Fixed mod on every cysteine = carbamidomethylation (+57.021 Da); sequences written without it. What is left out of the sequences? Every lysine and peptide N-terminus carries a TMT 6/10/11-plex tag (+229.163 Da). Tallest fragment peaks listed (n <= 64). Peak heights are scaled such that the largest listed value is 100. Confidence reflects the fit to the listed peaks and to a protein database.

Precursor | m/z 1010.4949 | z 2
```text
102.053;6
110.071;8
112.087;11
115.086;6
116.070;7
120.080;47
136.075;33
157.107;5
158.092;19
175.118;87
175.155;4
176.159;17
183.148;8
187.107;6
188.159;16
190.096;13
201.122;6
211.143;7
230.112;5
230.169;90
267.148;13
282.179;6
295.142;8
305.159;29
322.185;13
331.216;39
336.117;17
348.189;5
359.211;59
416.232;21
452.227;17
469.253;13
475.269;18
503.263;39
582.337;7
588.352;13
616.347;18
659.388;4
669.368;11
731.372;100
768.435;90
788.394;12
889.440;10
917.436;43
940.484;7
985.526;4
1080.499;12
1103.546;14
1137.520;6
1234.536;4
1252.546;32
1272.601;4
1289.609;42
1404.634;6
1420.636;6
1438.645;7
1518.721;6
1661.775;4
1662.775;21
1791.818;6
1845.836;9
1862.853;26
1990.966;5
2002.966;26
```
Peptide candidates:
1. EGSLDGEYGDVSLFFR (99%)
Modifications: only the fixed ones
Elemental formula: C88[13C]4H135N20[15N]O30
Bond coverage: 15 of 15
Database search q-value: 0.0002
Source protein: Neurexin-4 (NEMVEDRAFT_v1g240263, A7RRW5)
Protein's organism: Nematostella vectensis
Residues the ladder does not order: none
Fragment ions: {"E immonium": 102.053, "R-NH3 immonium": 112.087, "F immonium": 120.080, "Y immonium": 136.075, "y1-H2O": 157.107, "y1-NH3": 158.092, "y1": 175.118, "internal VS": 187.107, "internal SL": 201.122, "whole tag": 230.169, "internal FF-CO": 267.148, "internal FF": 295.142, "y2-NH3": 305.159, "y2": 322.185, "a1": 331.216, "internal YGD": 336.117, "internal SLF": 348.189, "b1": 359.211, "b2": 416.232, "y3-NH3": 452.227, "y3": 469.253, "a3": 475.269, "b3": 503.263, "y4": 582.337, "a4": 588.352, "b4": 616.347, "y5": 669.368, "b5": 731.372, "y6": 768.435, "b6": 788.394, "a7": 889.440, "b7": 917.436, "y8": 940.484, "b8": 1080.499, "y9": 1103.546, "b9": 1137.520, "b10-H2O": 1234.536, "b10": 1252.546, "y11": 1289.609, "y12": 1404.634, "b12-H2O": 1420.636, "b12": 1438.645, "y15": 1661.775}

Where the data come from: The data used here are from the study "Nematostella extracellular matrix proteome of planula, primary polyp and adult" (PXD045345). Sample organism: Nematostella vectensis. Proteins were proteolysed with trypsin. For these measurements the instrument was Q Exactive.